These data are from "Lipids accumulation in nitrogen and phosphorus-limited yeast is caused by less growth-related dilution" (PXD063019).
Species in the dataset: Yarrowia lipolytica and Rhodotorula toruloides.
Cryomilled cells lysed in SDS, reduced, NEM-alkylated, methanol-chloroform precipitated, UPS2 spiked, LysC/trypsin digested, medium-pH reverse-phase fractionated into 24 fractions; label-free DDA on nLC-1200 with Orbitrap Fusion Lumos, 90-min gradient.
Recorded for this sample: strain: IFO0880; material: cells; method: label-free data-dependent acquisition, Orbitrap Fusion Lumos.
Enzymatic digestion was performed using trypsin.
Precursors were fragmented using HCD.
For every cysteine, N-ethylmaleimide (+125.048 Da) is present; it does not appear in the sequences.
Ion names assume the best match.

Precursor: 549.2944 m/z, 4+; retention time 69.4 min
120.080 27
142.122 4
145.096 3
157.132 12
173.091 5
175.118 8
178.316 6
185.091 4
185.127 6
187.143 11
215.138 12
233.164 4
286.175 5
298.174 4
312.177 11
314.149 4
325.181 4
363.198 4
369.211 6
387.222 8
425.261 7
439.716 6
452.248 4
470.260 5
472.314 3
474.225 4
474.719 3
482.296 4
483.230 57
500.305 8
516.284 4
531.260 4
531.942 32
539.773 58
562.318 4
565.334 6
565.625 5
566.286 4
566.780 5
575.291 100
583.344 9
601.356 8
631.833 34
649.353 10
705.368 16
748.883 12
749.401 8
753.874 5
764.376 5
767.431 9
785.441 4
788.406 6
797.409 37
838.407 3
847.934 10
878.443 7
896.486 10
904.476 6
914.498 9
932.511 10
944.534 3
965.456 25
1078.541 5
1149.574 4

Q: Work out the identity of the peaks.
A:
175.118	y1 +R
312.177	y2 +H
425.261	y3 +L
562.318	y4 +H
649.353	y5 +S
325.181	y5(2+)
764.376	y6 +D
439.716	y7(2+) +N
965.456	y8 +S
483.230	y8(2+)
1078.541	y9 +I
539.773	y9(2+)
1149.574	y10 +A
575.291	y10(2+)
631.833	y11(2+) +L
705.368	y12(2+) +F
748.883	y13(2+) +S
797.409	y14(2+) +P
531.942	y14(3+)
847.934	y15(2+) +T
565.625	y15(3+)
904.476	y16(2+) +L
215.138	b2 +LT
387.222	b4 +TA
500.305	b5 +L
601.356	b6 +T
785.441	b8 +PS
932.511	b9 +F
474.225	y8-H2O(2+)
474.719	y8-NH3(2+)
531.260	y9-NH3(2+)
566.286	y10-H2O(2+)
566.780	y10-NH3(2+)
788.406	y14-H2O(2+)
298.174	b3-H2O
369.211	b4-H2O
482.296	b5-H2O
583.344	b6-H2O
767.431	b8-H2O
914.498	b9-H2O
187.143	a2
472.314	a5
145.096	int(TA-CO)
157.132	int(AL-CO)
173.091	int(TA)
185.091	int(PS)
185.127	int(AL)
286.175	int(TAL)
516.284	int(PSFLA)
120.080	F immonium

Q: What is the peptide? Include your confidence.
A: LTTALTPSFLAISNDSHLHR
Probability: 0.99
Alternative assignments: -

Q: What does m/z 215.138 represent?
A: m/z 215.138, ion b2, the first 2 residues (LT), charge 1+.

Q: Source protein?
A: BolA-like protein-domain containing protein (FGENESH: predicted gene_7.526, A0A0K3CII8, Rhodotorula toruloides), residues 50 to 69.